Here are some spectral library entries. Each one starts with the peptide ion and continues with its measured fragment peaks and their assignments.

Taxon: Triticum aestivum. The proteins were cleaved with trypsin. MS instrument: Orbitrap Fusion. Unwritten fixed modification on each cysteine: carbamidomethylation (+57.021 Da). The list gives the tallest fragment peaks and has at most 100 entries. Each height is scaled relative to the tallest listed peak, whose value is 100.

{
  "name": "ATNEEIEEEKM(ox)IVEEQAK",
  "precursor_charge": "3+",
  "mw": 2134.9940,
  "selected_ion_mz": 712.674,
  "peaks": [[120.080, 8], [127.086, 8], [129.102, 100, "y1-18"], [130.086, 11, "y1-17"], [136.075, 12], [138.105, 9], [138.113, 9], [138.126, 9], [138.132, 9], [138.137, 7], [138.151, 8], [143.117, 34], [145.097, 34, "a2"], [147.112, 35, "y1"], [154.803, 7], [155.081, 9, "b2-18"], [159.076, 10], [167.092, 8], [169.133, 30], [171.112, 8], [173.092, 25, "b2"], [173.128, 12], [175.119, 12], [177.102, 7], [187.107, 9], [193.097, 61], [197.128, 9], [200.139, 24, "y2-18"], [201.123, 9, "y2-17"], [214.155, 11], [216.097, 23], [218.150, 11, "y2"], [226.082, 11], [230.150, 9], [240.134, 11], [242.149, 9], [242.186, 69], [243.133, 9], [244.092, 29], [257.160, 7], [264.134, 68], [269.124, 9, "b3-18"], [270.181, 31], [273.082, 14], [292.129, 11], [330.104, 8], [337.151, 7], [341.218, 33], [373.135, 12], [386.167, 21], [416.249, 8], [432.365, 9], [456.292, 31], [475.250, 8, "y4"], [513.313, 12], [567.287, 39], [572.625, 10], [603.677, 8], [604.294, 26, "y5"], [683.392, 38], [684.405, 12], [685.435, 11], [691.889, 37], [703.359, 13, "y6"], [703.888, 22], [704.880, 10], [739.849, 9, "y12^2"], [740.359, 27], [742.457, 30], [764.905, 10], [770.447, 13], [796.394, 25, "y13^2"], [796.896, 36, "y13^2 13C"], [816.443, 13, "y7"], [817.447, 13, "y7 13C"], [820.423, 9], [828.915, 12, "y14-64^2"], [855.541, 30], [860.915, 21, "y14^2"], [893.437, 13, "y15-64^2"], [901.915, 11], [902.030, 10], [912.563, 49], [925.438, 23, "y15^2"], [937.444, 13], [950.957, 27], [982.463, 24, "y16^2"], [982.961, 31, "y16^2 13C"], [983.589, 11], [1012.551, 14], [1013.558, 20], [1040.621, 25], [1069.566, 22], [1083.585, 12], [1133.563, 31], [1154.632, 61], [1490.849, 10], [1519.846, 10], [1975.624, 11], [1976.583, 12]]
}
Assignment confidence: very strong, 99%

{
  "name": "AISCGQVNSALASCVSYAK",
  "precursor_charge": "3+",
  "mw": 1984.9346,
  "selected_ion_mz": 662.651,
  "peaks": [[120.081, 22], [129.102, 76, "y1-18"], [130.086, 30, "y1-17"], [131.081, 7, "int. SA-28"], [133.042, 8, "immonium C(cam)"], [136.075, 28, "immonium Y"], [138.053, 6], [138.060, 8], [141.065, 8, "int. SA-18"], [141.102, 18], [143.118, 30], [144.076, 6], [147.112, 62, "y1"], [157.133, 83, "a2"], [159.076, 21, "int. SA"], [167.092, 9], [169.097, 8], [175.119, 18], [177.102, 6], [185.128, 64, "b2"], [185.164, 7], [186.124, 28], [200.103, 6], [200.139, 41, "y2-18"], [201.123, 25, "y2-17"], [202.081, 6, "int. NS"], [213.160, 6], [215.139, 17], [218.150, 19, "y2"], [228.133, 18, "int. QV"], [230.150, 8], [240.134, 9], [242.149, 7], [242.186, 9], [244.165, 10, "a3"], [246.180, 17], [248.069, 20, "int. SC"], [258.145, 7], [260.088, 7], [268.129, 7], [272.160, 9, "b3"], [273.120, 6, "int. NSA"], [283.139, 6], [327.164, 6], [346.117, 7, "int. CGQ"], [381.212, 25, "y3"], [433.150, 8, "int. SCGQ"], [450.204, 24], [459.211, 22], [468.244, 41, "y4"], [485.723, 16], [487.326, 6], [545.329, 8], [551.273, 7], [559.234, 8], [567.311, 28, "y5"], [600.803, 7], [615.310, 8], [617.269, 10, "b6"], [653.832, 8], [656.048, 9], [656.709, 8], [657.043, 17], [716.337, 8, "b7"], [727.344, 39, "y6"], [733.290, 7], [749.422, 23], [749.915, 24], [759.888, 23], [760.386, 27], [766.359, 7], [799.952, 7], [813.444, 20], [814.375, 92, "y7"], [848.451, 9], [849.925, 7], [855.997, 37], [867.398, 18, "y8-18"], [869.992, 40], [871.512, 17], [872.965, 24], [873.472, 30], [880.947, 9], [885.413, 100, "y8"], [899.405, 19, "b9-18"], [901.413, 8, "y17^2"], [905.526, 19], [906.529, 21], [917.404, 8, "b9"], [919.523, 27], [920.519, 37], [937.495, 17], [961.453, 7], [970.432, 9, "b10-18"], [971.426, 16, "b10-17"], [988.451, 26, "b10"], [998.494, 47, "y9"], [1051.538, 9], [1156.574, 9, "y11"], [1490.440, 7]]
}
Assignment confidence: very strong, 99%

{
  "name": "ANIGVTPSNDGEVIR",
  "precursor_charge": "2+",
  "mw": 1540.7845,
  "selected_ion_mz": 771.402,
  "peaks": [[120.080, 10], [127.050, 8], [127.086, 8], [129.102, 76], [130.086, 10], [136.075, 15], [138.051, 16], [138.059, 9], [138.066, 33], [138.073, 8], [138.079, 16], [138.100, 9], [139.746, 8], [141.066, 9], [141.102, 11], [143.118, 19], [144.076, 13], [147.112, 32], [158.092, 13, "a2"], [165.622, 10], [175.118, 38, "y1"], [183.149, 10], [185.056, 12], [185.164, 9], [186.087, 73, "b2"], [197.128, 11], [199.180, 9], [200.139, 11], [204.134, 14], [226.118, 10], [228.170, 13], [243.145, 13], [244.093, 14], [257.160, 44], [258.145, 17, "int. GVT"], [261.155, 13], [271.140, 16], [273.117, 11], [285.156, 58, "int. NIG"], [299.170, 13, "b3"], [301.113, 14], [317.217, 16], [324.590, 14], [339.166, 31, "b4-17"], [342.176, 11], [353.221, 11], [356.192, 50, "b4"], [358.137, 12], [384.223, 41, "int. NIGV"], [429.174, 11], [432.136, 15], [432.211, 12], [455.261, 16, "b5"], [457.249, 11], [477.812, 11], [488.307, 12], [493.749, 12, "y9^2"], [573.334, 19, "y5"], [719.897, 34], [730.836, 14], [901.628, 13], [901.835, 12], [986.489, 100, "y9"], [998.913, 12], [1058.562, 14], [1087.536, 33, "y10"], [1088.537, 50], [1186.602, 13, "y11"], [1244.631, 28], [1490.581, 13], [1490.791, 13]]
}
Assignment confidence: very strong, 99%